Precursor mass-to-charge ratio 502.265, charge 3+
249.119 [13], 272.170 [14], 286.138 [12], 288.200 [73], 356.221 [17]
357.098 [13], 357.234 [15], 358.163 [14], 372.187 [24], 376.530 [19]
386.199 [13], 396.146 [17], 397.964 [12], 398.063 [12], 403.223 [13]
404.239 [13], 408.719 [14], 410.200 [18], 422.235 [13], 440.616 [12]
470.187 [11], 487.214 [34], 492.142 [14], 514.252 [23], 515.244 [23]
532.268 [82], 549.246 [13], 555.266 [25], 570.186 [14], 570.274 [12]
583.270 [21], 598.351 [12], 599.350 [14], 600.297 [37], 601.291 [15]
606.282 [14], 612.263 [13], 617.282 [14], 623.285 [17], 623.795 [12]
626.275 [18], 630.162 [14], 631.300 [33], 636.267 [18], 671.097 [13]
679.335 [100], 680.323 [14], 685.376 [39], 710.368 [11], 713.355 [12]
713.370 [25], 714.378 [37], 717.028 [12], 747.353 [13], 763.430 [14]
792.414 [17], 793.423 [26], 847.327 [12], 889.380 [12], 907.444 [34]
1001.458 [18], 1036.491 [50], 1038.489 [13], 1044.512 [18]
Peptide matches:
  LINKEDIFEDLR [almost certain, 99%]
Modifications: none | Elemental formula: C67H109N17O22 | Calculated mass: 1503.7933 Da | Share of listed intensity explained: 44% | Precursor neutral mass: 1503.773 Da | Residues whose order the peaks leave open: L1-K4, L11-R12
Matched peaks: {"y2": 288.200, "int NKE": 372.187, "y3-NH3": 386.199, "y3": 403.223, "int NKED": 487.214, "y4-H2O": 514.252, "y4-NH3": 515.244, "y4": 532.268, "b5": 598.351, "b10-H2O^2+": 600.297, "y10-NH3^2+": 631.300, "y5": 679.335, "b6": 713.370, "y6": 792.414, "y7": 907.444, "y8": 1036.491}

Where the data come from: Experimental condition: organism: Macaca fascicularis; material: sperm. enzyme=trypsin. Spectra were acquired on timsTOF Pro.